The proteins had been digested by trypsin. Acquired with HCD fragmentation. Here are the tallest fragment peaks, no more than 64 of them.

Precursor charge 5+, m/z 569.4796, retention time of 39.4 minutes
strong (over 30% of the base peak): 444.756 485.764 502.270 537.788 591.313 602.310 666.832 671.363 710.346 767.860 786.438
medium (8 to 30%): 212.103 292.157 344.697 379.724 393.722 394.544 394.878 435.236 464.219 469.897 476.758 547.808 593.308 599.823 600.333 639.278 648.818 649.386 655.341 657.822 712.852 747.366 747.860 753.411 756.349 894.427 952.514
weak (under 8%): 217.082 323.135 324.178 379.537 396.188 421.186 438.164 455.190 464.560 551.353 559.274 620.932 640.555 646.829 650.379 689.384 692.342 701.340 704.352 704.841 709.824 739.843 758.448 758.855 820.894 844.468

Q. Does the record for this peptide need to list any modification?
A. No, nothing to report.

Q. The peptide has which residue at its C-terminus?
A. Residue: arginine (R).

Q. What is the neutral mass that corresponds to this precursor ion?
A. 2842.362 Da, the result of (m/z minus 1.00728) times 5.

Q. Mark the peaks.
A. 435.236: y3 +PYR; 344.697: y5++ +PR; 444.756: y7++ +SI; 502.270: y8++ +D; 537.788: y9++ +A; 602.310: y10++ +E; 666.832: y11++ +E; 710.346: y12++ +S; 767.860: y13++ +D; 786.438: b6; 393.722: b6++; 485.764: b8++ +PS; 324.178: b8+++; 591.313: b10++ +PN; 394.544: b10+++; 655.341: b11++ +Q; 712.852: b12++ +D; 820.894: b14++ +SE; 671.363: y5-NH3; 593.308: y10-H2O++; 657.822: y11-H2O++; 701.340: y12-H2O++; 758.855: y13-H2O++; 952.514: b8-H2O; 476.758: b8-H2O++; 646.829: b11-NH3++; 747.366: b13-H2O++; 747.860: b13-NH3++; 212.103: internal-PN; 217.082: internal-SE; 396.188: internal-PSPN; 455.190: internal-PNQD; 639.278: internal-PSPNQD; 394.878: b10+++ isotope

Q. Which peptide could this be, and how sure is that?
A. HRELLHPSPNQDSEEADSIPRPYR
Assignment confidence: very likely
Other contenders: none found

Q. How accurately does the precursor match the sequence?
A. The calculated m/z equals 569.4822; accordingly, the error equals -4.6 ppm.

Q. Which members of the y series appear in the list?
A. y3, y5, y7, y8, y9, y10, y11, y12 and y13.